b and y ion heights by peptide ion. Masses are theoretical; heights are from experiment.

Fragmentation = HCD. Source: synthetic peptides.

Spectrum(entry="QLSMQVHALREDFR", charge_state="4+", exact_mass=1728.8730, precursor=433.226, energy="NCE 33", MZ=np.array([322.187, 522.273, 635.836, 571.807, 453.743, 722.358, 348.518, 418.225, 175.119, 467.907, 744.872, 496.917, 424.227, 701.356, 361.683, 381.540, 566.257, 437.214, 242.150, 412.708]), I=np.array([100, 46, 40, 32, 26, 19, 16, 16, 10, 6, 5, 5, 5, 5, 3, 2, 2, 2, 1, 1]), label=["y2", "y8++", "y10++", "y9++", "y7++", "y5", "y8+++", "y6++", "y1", "y11+++", "y12++", "y12+++", "y10+++", "y11++", "y5++", "y9+++", "y4", "y3", "b2", "b7++"])

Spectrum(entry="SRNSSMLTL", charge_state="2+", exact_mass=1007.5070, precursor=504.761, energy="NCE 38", MZ=np.array([663.288, 233.150, 776.372, 132.102, 532.247, 877.420, 244.140, 445.215, 765.381, 439.213, 358.183, 223.111]), I=np.array([100, 49, 39, 37, 33, 6, 6, 4, 4, 3, 2, 1]), label=["b6", "y2", "b7", "y1", "b5", "b8", "b2", "b4", "y7", "b8++", "b3", "b4++"])

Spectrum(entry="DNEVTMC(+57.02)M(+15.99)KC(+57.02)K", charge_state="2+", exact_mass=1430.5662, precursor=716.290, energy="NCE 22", MZ=np.array([658.777, 974.393, 359.120, 307.143, 601.755, 458.188, 230.077, 1073.461, 435.238, 537.234, 873.345, 1285.468, 147.113]), I=np.array([100, 68, 52, 32, 31, 29, 24, 21, 17, 15, 10, 8, 4]), label=["y10++", "y7", "b3", "y2", "y9++", "b4", "b2", "y8", "y3", "y8++", "y6", "b10", "y1"])

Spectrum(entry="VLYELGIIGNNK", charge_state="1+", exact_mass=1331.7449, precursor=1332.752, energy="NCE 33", MZ=np.array([675.371, 545.304, 432.220, 715.410, 505.266, 788.455, 828.494, 376.223, 213.160, 658.388, 1120.600, 375.199, 618.350, 957.536, 261.156, 901.539]), I=np.array([100, 97, 93, 61, 35, 33, 26, 23, 22, 19, 18, 17, 17, 16, 14, 8]), label=["b6", "y5", "y4", "y7", "b4", "b7", "y8", "b3", "b2", "y6", "y10", "y3", "b5", "y9", "y2", "b8"])

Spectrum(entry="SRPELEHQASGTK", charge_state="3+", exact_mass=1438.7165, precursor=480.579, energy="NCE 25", MZ=np.array([489.244, 425.214, 364.688, 712.362, 463.251, 591.310, 647.313, 524.762, 598.799, 470.236, 147.113, 583.320, 485.751, 596.789, 728.369, 392.214, 849.421, 568.278, 244.140, 429.209, 356.685, 248.160, 305.182, 296.158, 857.411, 292.164, 550.273, 970.495, 977.480, 235.622]), I=np.array([100, 94, 86, 73, 68, 65, 43, 40, 40, 36, 32, 26, 23, 23, 23, 18, 16, 16, 12, 8, 7, 7, 5, 5, 4, 4, 1, 1, 1, 1]), label=["b8++", "b7++", "y7++", "b6", "y5", "y6", "b12++", "b9++", "y11++", "b4", "y1", "b5", "y9++", "b11++", "y7", "y4", "b7", "b10++", "b2", "y8++", "b6++", "y2", "y3", "y6++", "y8", "b5++", "y10++", "y9", "b8", "b4++"])

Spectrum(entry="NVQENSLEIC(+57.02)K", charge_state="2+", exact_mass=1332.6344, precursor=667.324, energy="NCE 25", MZ=np.array([1120.530, 992.472, 214.119, 307.143, 560.769, 863.429, 549.270, 420.228, 342.177, 749.386, 662.354, 471.220, 147.113, 610.303, 914.421, 672.295, 1027.505, 585.263, 785.379, 432.218, 1187.536]), I=np.array([100, 67, 55, 45, 43, 41, 28, 27, 24, 20, 13, 12, 11, 10, 5, 4, 4, 2, 2, 1, 1]), label=["y9", "y8", "b2", "y2", "y9++", "y7", "y4", "y3", "b3", "y6", "y5", "b4", "y1", "y10++", "b8", "b6", "b9", "b5", "b7", "y7++", "b10"])

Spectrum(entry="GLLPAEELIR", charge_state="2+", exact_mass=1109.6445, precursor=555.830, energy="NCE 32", MZ=np.array([827.462, 414.235, 730.409, 171.113, 659.372, 470.777, 530.330, 284.197, 175.119, 940.546, 401.287, 288.203, 381.250, 365.708, 452.287]), I=np.array([100, 98, 20, 18, 15, 8, 7, 6, 4, 4, 3, 2, 1, 1, 1]), label=["y7", "y7++", "y6", "b2", "y5", "y8++", "y4", "b3", "y1", "y8", "y3", "y2", "b4", "y6++", "b5"])

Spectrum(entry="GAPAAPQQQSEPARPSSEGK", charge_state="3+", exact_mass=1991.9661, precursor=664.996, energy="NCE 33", MZ=np.array([813.398, 848.916, 849.421, 226.119, 928.485, 368.193, 297.156, 884.435, 700.842, 204.134, 464.746, 932.961, 764.871, 1144.559, 1272.618, 604.294, 636.813, 1400.676, 465.246, 1057.527, 129.066, 572.783, 147.113]), I=np.array([100, 30, 22, 14, 12, 12, 12, 11, 7, 6, 6, 6, 5, 5, 4, 4, 3, 3, 3, 2, 2, 2, 2]), label=["y15++", "y16++", "b9", "b3", "y9", "b5", "b4", "y17++", "y13++", "y2", "y9++", "y18++", "y14++", "y11", "y12", "y6", "y12++", "y13", "b6", "y10", "b2", "y11++", "y1"])

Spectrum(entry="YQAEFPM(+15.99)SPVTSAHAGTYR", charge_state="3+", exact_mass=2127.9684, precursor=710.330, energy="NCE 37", MZ=np.array([1159.585, 292.129, 1246.617, 963.464, 862.417, 567.289, 580.296, 704.347, 363.166, 745.856, 496.251, 775.385, 1062.533, 623.812, 175.119, 482.236, 338.182, 492.209, 919.431, 352.677, 1393.653, 697.330, 439.230, 819.391, 1490.706, 431.712, 531.770]), I=np.array([100, 89, 64, 63, 40, 36, 35, 35, 30, 27, 24, 21, 20, 20, 13, 13, 7, 7, 5, 5, 5, 4, 4, 4, 3, 3, 2]), label=["y11", "b2", "y12", "y9", "y8", "y5", "y11++", "y6", "b3", "y14++", "y4", "y7", "y10", "y12++", "y1", "y9++", "y2", "b4", "y17++", "y6++", "y13", "y13++", "y3", "y15++", "y14", "y8++", "y10++"])